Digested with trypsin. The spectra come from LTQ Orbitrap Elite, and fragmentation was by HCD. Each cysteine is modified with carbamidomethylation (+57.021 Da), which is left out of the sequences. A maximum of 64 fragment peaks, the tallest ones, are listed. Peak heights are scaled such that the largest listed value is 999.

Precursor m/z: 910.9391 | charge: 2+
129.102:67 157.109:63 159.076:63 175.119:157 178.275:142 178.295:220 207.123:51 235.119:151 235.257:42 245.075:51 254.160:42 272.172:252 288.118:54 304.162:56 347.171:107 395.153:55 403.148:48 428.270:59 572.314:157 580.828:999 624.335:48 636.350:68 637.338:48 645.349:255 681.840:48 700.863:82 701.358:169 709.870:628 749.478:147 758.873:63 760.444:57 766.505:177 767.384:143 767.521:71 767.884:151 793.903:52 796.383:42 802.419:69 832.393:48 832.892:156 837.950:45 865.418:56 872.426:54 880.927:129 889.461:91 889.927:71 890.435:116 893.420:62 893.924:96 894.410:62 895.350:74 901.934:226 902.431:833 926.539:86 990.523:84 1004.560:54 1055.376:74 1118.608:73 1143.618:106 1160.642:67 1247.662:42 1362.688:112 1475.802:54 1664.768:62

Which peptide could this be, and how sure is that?
* SAEDEEPHCPLKRPR, 0.99

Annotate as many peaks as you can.
| m/z | ion |
|---|---|
| 175.119 | y1 |
| 272.172 | y2 |
| 428.270 | y3 |
| 766.505 | y6 |
| 926.539 | y7 |
| 1160.642 | y9 |
| 580.828 | y9^2 |
| 645.349 | y10^2 |
| 709.870 | y11^2 |
| 767.384 | y12^2 |
| 159.076 | b2 |
| 288.118 | b3 |
| 403.148 | b4 |
| 895.350 | b8 |
| 1055.376 | b9 |
| 157.109 | y1-H2O |
| 254.160 | y2-H2O |
| 749.478 | y6-NH3 |
| 1143.618 | y9-NH3 |
| 572.314 | y9-NH3^2 |
| 636.350 | y10-H2O^2 |
| 700.863 | y11-H2O^2 |
| 701.358 | y11-NH3^2 |
| 758.873 | y12-NH3^2 |
| 901.934 | precursor-H2O^2 |
| 902.431 | precursor-NH3^2 |
| 207.123 | int. PH-CO |
| 235.119 | int. PH |
| 245.075 | int. ED |
| 395.153 | int. PHC |
| 767.884 | y12^2 13C |